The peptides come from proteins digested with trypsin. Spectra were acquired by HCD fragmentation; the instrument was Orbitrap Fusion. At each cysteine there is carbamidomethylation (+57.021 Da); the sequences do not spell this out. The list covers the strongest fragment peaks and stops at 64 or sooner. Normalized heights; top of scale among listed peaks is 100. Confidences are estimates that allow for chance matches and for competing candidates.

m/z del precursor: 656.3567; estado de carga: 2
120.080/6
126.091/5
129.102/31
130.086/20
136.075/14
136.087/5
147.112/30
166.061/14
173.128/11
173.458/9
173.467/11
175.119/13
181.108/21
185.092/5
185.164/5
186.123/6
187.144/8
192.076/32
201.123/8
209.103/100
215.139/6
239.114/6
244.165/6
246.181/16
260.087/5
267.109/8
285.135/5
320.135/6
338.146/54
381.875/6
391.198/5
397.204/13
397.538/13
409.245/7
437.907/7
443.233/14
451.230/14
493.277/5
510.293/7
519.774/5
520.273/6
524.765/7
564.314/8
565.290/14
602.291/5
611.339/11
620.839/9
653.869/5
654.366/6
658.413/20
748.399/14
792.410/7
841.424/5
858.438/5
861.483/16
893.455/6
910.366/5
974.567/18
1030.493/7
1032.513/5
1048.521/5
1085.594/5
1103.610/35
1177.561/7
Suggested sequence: none found